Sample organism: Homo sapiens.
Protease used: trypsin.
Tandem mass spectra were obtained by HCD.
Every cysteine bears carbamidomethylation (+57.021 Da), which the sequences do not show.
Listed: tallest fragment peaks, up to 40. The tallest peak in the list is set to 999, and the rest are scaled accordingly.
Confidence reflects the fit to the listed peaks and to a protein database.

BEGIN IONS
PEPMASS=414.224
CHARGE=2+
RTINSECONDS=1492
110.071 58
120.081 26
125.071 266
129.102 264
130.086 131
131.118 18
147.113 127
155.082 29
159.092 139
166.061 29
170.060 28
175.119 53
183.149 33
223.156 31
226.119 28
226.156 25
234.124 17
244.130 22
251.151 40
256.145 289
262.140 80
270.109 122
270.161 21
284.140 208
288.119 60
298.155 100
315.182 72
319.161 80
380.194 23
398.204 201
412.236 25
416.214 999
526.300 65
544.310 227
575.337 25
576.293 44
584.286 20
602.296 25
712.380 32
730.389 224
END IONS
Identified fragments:
y1 147.113
y2 262.140
y3 319.161
y4 416.214
y5 544.310
y6 730.389
b2 284.140
b3 412.236
y1-H2O 129.102
y1-NH3 130.086
y2-H2O 244.130
y4-H2O 398.204
y5-H2O 526.300
y6-H2O 712.380
a2 256.145
internal-PG 155.082
internal-KP 226.156
internal-PGD 270.109
internal-WK 315.182
imm W 159.092
Possible peptides: {"PWKPGDK": "near certain, 99%"}
Intensity explained: 78%
Source protein: Phosphoenolpyruvate carboxykinase [GTP], mitochondrial (PCK2, Q16822)
Location: 408-414
Precursor neutral mass: 826.433 Da
Order taken from the database: none